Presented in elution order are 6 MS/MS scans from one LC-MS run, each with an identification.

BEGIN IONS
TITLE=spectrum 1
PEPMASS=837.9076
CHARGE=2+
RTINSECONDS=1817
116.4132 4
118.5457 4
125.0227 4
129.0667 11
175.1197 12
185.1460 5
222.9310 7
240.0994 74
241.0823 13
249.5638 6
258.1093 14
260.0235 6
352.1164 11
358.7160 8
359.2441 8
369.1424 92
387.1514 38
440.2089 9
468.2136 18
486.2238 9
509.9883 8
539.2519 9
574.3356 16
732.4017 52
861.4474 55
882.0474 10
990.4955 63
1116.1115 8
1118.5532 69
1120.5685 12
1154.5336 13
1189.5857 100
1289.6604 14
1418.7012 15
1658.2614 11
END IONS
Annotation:
175.1197  y1
359.2441  y3
574.3356  y5
732.4017  y7
861.4474  y8
990.4955  y9
1118.5532  y10
1189.5857  y11
258.1093  b2
387.1514  b3
486.2238  b4
240.0994  b2-H2O
241.0823  b2-NH3
369.1424  b3-H2O
468.2136  b4-H2O
539.2519  b5-H2O
What it could be:
1. EQEVAQEEGTSQALR	confident, 99%

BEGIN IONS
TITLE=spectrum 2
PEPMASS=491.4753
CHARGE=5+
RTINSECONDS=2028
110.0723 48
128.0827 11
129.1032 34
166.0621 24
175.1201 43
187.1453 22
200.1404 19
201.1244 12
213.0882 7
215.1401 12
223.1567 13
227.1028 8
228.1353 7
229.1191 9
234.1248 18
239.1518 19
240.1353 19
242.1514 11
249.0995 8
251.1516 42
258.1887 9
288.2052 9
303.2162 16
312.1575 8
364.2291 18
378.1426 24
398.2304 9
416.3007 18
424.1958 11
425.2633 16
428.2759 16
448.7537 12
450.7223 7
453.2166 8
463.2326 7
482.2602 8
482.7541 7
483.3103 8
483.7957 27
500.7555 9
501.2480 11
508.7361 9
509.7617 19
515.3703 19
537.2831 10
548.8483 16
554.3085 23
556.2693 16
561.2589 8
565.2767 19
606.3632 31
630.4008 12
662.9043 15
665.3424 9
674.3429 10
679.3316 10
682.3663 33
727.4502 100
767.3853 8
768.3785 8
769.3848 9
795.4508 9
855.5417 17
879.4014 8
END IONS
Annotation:
175.1201  y1
303.2162  y2
416.3007  y3
515.3703  y4
258.1887  y4 2+
630.4008  y5
727.4502  y6
364.2291  y6 2+
855.5417  y7
428.2759  y7 2+
548.8483  y9 2+
606.3632  y10 2+
662.9043  y11 2+
251.1516  b2
537.2831  b5
674.3429  b6
450.7223  b8 2+
501.2480  b9 2+
565.2767  b10 2+
679.3316  b12 2+
200.1404  y3-NH3 2+
483.7957  y8-NH3 2+
556.2693  b10-H2O 2+
223.1567  a2
201.1244  internal-LD-CO
213.0882  internal-PD
227.1028  internal-PE
229.1191  internal-LD
242.1514  internal-QL
312.1575  internal-PDV
424.1958  internal-HSAQ
110.0723  imm H
What it could be:
1. IHSAQHPETQLDLQKPDVIKR	confident, 99%

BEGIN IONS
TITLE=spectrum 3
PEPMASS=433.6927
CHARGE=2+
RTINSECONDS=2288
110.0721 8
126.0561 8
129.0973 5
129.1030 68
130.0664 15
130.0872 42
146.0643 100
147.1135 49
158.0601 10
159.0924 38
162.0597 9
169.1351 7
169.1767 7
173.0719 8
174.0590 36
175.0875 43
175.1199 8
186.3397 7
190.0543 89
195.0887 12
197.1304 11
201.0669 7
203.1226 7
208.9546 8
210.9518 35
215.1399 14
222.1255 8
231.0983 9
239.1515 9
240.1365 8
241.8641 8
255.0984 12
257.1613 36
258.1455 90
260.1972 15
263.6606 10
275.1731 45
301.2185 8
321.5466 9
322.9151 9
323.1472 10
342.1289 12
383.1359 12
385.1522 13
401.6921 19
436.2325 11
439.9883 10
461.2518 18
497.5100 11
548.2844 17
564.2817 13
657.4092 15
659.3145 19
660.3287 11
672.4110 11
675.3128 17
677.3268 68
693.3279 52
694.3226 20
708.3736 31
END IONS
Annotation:
147.1135  y1
275.1731  y2
461.2518  y3
548.2844  y4
677.3268  y5
190.0543  b1
129.1030  y1-H2O
130.0872  y1-NH3
257.1613  y2-H2O
258.1455  y2-NH3
659.3145  y5-H2O
255.0984  b2-CH4SO
342.1289  b3-CH4SO
162.0597  a1
401.6921  prec-CH4SO 2+
159.0924  imm W
What it could be:
1. (+42.01)-M(+15.99)ESWQK	confident, 99%

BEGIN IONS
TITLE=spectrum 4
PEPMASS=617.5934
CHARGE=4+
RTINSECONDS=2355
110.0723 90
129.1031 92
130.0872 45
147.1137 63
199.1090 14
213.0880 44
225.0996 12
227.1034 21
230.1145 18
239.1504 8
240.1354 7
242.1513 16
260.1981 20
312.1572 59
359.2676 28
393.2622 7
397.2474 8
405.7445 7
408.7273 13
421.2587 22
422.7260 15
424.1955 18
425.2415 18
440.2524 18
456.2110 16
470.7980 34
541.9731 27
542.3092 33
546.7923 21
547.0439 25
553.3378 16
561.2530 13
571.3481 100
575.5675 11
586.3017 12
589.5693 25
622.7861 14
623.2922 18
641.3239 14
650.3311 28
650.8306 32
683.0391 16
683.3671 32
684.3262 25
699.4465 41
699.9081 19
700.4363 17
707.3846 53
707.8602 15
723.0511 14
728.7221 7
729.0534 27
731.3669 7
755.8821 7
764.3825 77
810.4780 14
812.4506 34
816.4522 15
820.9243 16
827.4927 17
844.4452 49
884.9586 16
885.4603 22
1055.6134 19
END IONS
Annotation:
147.1137  y1
260.1981  y2
359.2676  y3
571.3481  y5
699.4465  y6
827.4927  y7
470.7980  y8 2+
1055.6134  y9
812.4506  y14 2+
541.9731  y14 3+
683.0391  y18 3+
728.7221  y19 3+
546.7923  y19 4+
421.2587  b4
707.3846  b7
844.4452  b8
422.7260  b8 2+
586.3017  b11 2+
650.3311  b12 2+
764.3825  b14 2+
820.9243  b15 2+
884.9586  b16 2+
129.1031  y1-H2O
130.0872  y1-NH3
553.3378  y5-H2O
810.4780  y7-NH3
405.7445  y7-NH3 2+
641.3239  b12-H2O 2+
755.8821  b14-NH3 2+
393.2622  a4
816.4522  a8
199.1090  internal-PE-CO
213.0880  internal-PD
225.0996  internal-HS
227.1034  internal-PE
230.1145  internal-TQ
242.1513  internal-QL
312.1572  internal-PDV
424.1955  internal-HSAQ
425.2415  internal-PDVI
440.2524  internal-KPDV
456.2110  internal-PETQ
684.3262  internal-PETQLD
110.0723  imm H
542.3092  y14 3+ iso1
547.0439  y19 4+ iso1
650.8306  b12 2+ iso1
683.3671  y18 3+ iso1
885.4603  b16 2+ iso1
What it could be:
1. LGIHSAQHPETQLDLQKPDVIK	confident, 99%

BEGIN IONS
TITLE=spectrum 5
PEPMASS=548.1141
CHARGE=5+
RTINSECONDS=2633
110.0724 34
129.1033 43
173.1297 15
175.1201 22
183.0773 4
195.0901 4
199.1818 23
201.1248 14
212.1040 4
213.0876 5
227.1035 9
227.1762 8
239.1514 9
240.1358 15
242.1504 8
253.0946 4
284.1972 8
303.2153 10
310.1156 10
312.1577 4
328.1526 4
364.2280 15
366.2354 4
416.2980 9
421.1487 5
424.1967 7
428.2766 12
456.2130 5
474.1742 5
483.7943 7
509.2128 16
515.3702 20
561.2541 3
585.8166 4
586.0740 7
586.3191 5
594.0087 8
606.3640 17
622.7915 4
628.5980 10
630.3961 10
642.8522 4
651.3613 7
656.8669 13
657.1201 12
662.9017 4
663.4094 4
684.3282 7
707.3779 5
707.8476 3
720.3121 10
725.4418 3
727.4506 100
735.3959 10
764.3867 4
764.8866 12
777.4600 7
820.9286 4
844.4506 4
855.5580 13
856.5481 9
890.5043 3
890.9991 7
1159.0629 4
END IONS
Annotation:
175.1201  y1
303.2153  y2
416.2980  y3
515.3702  y4
630.3961  y5
727.4506  y6
364.2280  y6 2+
428.2766  y7 2+
366.2354  y9 3+
606.3640  y10 2+
662.9017  y11 2+
777.4600  y13 2+
890.5043  y15 2+
594.0087  y15 3+
227.1762  b2
284.1972  b3
820.9286  b15 2+
483.7943  y8-NH3 2+
199.1818  a2
213.0876  internal-PD
227.1035  internal-PE
242.1504  internal-QL
312.1577  internal-PDV
328.1526  internal-PET
424.1967  internal-HSAQ
456.2130  internal-PETQ
684.3282  internal-PETQLD
110.0724  imm H
663.4094  y11 2+ iso1
What it could be:
1. LLGIHSAQHPETQLDLQKPDVIKR	confident, 99%

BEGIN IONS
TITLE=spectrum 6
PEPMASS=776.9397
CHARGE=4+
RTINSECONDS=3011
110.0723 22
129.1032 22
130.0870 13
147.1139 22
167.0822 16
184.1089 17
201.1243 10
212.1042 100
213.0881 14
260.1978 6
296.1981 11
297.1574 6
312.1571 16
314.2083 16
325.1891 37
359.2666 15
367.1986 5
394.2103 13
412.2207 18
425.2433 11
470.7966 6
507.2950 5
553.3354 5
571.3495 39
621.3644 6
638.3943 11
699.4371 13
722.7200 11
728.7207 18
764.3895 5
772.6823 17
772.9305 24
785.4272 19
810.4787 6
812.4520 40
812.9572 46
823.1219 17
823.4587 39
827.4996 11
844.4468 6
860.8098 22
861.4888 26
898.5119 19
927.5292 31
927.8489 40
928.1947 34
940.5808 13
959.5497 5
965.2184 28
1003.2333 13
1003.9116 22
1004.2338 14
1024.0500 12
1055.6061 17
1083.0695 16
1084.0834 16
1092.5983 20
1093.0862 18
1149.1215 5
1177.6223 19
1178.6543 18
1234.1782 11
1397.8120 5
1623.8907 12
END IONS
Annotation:
147.1139  y1
260.1978  y2
359.2666  y3
571.3495  y5
699.4371  y6
827.4996  y7
940.5808  y8
470.7966  y8 2+
1055.6061  y9
1397.8120  y12
1623.8907  y14
812.4520  y14 2+
1024.0500  y18 2+
728.7207  y19 3+
1149.1215  y20 2+
1177.6223  y21 2+
785.4272  y21 3+
1234.1782  y22 2+
823.1219  y22 3+
860.8098  y23 3+
898.5119  y24 3+
927.5292  y25 3+
965.2184  y26 3+
1003.2333  y27 3+
212.1042  b2
325.1891  b3
412.2207  b4
638.3943  b6
1083.0695  b20 2+
129.1032  y1-H2O
130.0870  y1-NH3
553.3354  y5-H2O
810.4787  y7-NH3
394.2103  b4-H2O
507.2950  b5-H2O
621.3644  b6-NH3
184.1089  a2
772.6823  prec-NH3 4+
201.1243  internal-LS
213.0881  internal-PD
296.1981  internal-LSL-H2O
312.1571  internal-PDV
314.2083  internal-LSL
425.2433  internal-PDVI
110.0723  imm H
772.9305  prec-NH3 4+ iso1
812.9572  y14 2+ iso1
823.4587  y22 3+ iso1
What it could be:
1. PNLSLLLGIHSAQHPETQLDLQKPDVIK	confident, 99%

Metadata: The sample was sourced from Homo sapiens. Fragmentation type: HCD.